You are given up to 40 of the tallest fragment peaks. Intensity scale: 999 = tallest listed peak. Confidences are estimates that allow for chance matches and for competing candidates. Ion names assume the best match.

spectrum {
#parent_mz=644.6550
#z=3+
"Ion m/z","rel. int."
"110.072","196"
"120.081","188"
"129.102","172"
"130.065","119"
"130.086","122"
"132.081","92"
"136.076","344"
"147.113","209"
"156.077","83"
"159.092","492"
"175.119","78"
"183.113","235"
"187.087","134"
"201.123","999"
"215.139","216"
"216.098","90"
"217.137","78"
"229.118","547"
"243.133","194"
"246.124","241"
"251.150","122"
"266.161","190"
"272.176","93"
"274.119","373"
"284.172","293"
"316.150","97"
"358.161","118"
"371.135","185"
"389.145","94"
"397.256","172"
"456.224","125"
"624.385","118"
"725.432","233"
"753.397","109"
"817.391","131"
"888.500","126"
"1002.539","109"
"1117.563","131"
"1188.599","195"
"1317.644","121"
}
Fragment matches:
147.113: y1
284.172: y2
397.256: y3
624.385: y5
725.432: y6
888.500: y7
1002.539: y8
1117.563: y9
1188.599: y10
1317.644: y11
229.118: b2
316.150: b3
129.102: y1-H2O
130.086: y1-NH3
266.161: y2-H2O
201.123: a2
215.139: int LE-CO
216.098: int TN
243.133: int LE
246.124: int SW-CO
251.150: int LH
274.119: int SW
371.135: int DSW-H2O
389.145: int DSW
110.072: immonium H
136.076: immonium Y
159.092: immonium W
Peptide: LDSWLEADNYTNILHK, 99%
Precursor error: +0.4 ppm
Share of listed intensity explained: 80%
Bonds covered: 12 of 15
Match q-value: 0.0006
Precursor neutral mass: 1930.943 Da

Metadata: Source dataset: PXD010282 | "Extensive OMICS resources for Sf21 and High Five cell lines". Species listed for the study: Spodoptera frugiperda and Trichoplusia ni. The sample: strain: Sf21; material: cells; extract: tryptic peptides, high pH reversed-phase prefractionated; method: MaxQuant Andromeda peak list, HCD FTMS. The proteins underwent trypsin digestion. These are deconvoluted peaks, so an ion of higher charge, the precursor included, can appear at its 1+ m/z.